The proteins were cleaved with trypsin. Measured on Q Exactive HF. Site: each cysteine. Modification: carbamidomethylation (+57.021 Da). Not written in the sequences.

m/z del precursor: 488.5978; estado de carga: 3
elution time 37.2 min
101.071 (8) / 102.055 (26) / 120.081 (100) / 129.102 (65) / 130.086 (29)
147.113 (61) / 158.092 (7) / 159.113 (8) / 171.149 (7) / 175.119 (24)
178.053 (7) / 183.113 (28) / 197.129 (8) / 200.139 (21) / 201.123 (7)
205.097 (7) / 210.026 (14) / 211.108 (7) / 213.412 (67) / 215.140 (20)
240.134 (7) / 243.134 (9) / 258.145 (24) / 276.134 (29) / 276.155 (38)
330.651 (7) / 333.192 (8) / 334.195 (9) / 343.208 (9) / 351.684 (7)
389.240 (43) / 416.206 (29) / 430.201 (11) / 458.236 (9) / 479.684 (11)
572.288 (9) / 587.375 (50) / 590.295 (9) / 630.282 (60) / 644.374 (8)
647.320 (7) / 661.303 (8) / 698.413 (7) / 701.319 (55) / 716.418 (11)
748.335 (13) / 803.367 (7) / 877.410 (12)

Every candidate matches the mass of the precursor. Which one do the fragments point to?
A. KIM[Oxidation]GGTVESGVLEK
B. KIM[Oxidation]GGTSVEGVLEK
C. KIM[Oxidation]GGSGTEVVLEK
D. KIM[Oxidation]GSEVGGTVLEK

C

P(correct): 99%
Labelled peaks: 147.113 y1 | 276.155 y2 | 389.240 y3 | 587.375 y5 | 716.418 y6 | 590.295 b6 | 647.320 b7 | 877.410 b9 | 129.102 y1-18 | 130.086 y1-17 | 258.145 y2-18 | 698.413 y6-18 | 243.134 b5-18^2 | 572.288 b6-18 | 430.201 b9-18^2 | 102.055 immonium E